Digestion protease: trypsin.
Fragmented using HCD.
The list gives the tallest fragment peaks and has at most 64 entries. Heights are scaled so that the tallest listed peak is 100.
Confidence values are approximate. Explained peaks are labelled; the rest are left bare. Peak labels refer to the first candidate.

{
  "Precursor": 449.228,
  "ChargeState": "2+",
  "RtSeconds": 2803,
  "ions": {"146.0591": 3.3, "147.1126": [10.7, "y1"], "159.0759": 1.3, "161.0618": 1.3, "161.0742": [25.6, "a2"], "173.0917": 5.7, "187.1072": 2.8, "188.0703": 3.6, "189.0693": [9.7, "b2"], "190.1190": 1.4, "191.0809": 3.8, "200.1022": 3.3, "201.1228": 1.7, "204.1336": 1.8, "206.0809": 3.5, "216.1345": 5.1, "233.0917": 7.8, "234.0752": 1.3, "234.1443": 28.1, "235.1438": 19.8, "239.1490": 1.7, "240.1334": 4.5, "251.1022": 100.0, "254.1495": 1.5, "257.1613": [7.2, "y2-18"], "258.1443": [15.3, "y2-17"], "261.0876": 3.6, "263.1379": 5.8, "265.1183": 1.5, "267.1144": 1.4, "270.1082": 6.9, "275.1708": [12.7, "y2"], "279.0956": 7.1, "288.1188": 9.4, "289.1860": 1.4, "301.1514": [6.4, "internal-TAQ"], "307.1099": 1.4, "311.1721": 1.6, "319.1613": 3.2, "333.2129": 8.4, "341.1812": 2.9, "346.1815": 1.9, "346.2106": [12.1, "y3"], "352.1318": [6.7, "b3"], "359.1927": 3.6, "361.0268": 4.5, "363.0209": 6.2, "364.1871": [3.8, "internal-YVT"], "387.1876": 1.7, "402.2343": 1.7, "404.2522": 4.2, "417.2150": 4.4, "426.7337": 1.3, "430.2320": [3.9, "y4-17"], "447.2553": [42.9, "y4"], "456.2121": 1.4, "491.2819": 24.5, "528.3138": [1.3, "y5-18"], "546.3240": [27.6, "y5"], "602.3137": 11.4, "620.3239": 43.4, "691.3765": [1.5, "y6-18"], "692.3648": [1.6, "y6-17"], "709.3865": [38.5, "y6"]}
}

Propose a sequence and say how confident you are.
1. GMYVTAQK (0.99)
Apparently also in the isolation window: DYESAVSK, 2+, precursor 449.71. Ions: 234.1443 y2; 279.0956 b2; 333.2129 y3; 404.2522 y4; 491.2819 y5; 620.3239 y6